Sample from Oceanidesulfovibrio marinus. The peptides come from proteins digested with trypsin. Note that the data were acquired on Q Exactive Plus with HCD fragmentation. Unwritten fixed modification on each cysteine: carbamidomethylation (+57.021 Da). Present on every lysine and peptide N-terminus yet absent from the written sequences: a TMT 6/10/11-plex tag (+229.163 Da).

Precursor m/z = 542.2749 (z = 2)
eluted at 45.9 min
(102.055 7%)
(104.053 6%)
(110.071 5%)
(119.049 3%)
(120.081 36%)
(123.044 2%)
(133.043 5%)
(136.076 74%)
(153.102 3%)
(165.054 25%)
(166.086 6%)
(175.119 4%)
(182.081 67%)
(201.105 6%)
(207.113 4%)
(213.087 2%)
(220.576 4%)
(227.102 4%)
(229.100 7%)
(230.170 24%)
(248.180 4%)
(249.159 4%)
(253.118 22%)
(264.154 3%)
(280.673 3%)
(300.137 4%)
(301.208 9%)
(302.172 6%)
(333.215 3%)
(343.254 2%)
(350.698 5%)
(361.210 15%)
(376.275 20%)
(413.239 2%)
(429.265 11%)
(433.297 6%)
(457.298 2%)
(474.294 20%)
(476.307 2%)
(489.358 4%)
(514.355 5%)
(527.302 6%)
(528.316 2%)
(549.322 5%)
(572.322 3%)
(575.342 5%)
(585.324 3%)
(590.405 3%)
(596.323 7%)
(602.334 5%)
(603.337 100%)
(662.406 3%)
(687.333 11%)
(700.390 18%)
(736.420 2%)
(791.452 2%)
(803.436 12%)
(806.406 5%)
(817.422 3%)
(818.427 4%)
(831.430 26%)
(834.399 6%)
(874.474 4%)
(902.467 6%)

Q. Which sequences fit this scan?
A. MLEPMAY
Confidence in the match: almost certain, 99%
Lower-ranked matches: none in contention

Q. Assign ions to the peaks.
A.
b3	603.337
Y immonium	136.076
y1	182.081
b5	831.430
tag ion	230.170
y2	253.118
b2	474.294
b4	700.390
b1	361.210
a5	803.436
int. PM	229.100
E immonium	102.055
int. PM-CO	201.105
M immonium	104.053
b6	902.467
a3	575.342
a6	874.474
int. EP	227.102
int. PMA	300.137
a1	333.215
b3-H2O	585.324

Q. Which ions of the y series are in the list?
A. y1 and y2.